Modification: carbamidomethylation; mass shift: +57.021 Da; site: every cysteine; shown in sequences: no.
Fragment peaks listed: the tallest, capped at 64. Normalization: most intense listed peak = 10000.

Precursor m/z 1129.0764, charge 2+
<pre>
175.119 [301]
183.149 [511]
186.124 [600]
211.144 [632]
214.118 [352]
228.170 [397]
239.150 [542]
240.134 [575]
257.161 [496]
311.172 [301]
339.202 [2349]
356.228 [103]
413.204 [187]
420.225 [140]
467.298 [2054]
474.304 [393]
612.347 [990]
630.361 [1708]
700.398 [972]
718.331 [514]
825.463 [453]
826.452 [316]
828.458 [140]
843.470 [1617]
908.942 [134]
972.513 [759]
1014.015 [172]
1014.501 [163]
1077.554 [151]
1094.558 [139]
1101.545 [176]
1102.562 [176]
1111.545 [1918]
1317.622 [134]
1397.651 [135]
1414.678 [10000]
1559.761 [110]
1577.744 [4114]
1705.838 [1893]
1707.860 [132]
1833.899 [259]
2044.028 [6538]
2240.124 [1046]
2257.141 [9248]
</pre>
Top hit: NVPLQKYPSEEGSQPESVIR
ID confidence: secure
Other possibilities: none in contention
Modifications: none
Elemental formula: C98H157N27O34
Matched intensity: 87%
Bond coverage: 13 of 19
Protein: Uncharacterized protein (NEMVEDRAFT_v1g223033, A7T6J3)
Protein positions: 49-68
Protein's organism: Nematostella vectensis
Precursor neutral mass: 2256.138 Da
Fragment assignments:
<pre>
175.119 [301] "y1"
183.149 [511] "int(PL-CO)"
186.124 [600] "a2"
211.144 [632] "int(PL)"
214.118 [352] "b2"
228.170 [397] "?"
239.150 [542] "?"
240.134 [575] "?"
257.161 [496] "int(QK)"
311.172 [301] "b3"
339.202 [2349] "int(PLQ)"
356.228 [103] "?"
413.204 [187] "int(PESV)"
420.225 [140] "int(QKY)"
467.298 [2054] "int(PLQK)"
474.304 [393] "y4"
612.347 [990] "?"
630.361 [1708] "int(PLQKY)"
700.398 [972] "y6"
718.331 [514] "?"
825.463 [453] "b7-H2O"
826.452 [316] "b7-NH3"
828.458 [140] "y7"
843.470 [1617] "b7"
908.942 [134] "y16-NH3(2+)"
972.513 [759] "y9"
1014.015 [172] "y18-NH3(2+)"
1014.501 [163] "?"
1077.554 [151] "?"
1094.558 [139] "?"
1101.545 [176] "y10"
1102.562 [176] "?"
1111.545 [1918] "?"
1317.622 [134] "y12"
1397.651 [135] "y13-NH3"
1414.678 [10000] "y13"
1559.761 [110] "?"
1577.744 [4114] "y14"
1705.838 [1893] "y15"
1707.860 [132] "?"
1833.899 [259] "y16"
2044.028 [6538] "y18"
2240.124 [1046] "?"
2257.141 [9248] "parent"
</pre>

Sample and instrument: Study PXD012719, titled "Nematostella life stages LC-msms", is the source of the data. The sample was taken from Nematostella vectensis. Protease for the digest: trypsin. MS used: Q Exactive. These are deconvoluted peaks, so an ion of higher charge, the precursor included, can appear at its 1+ m/z.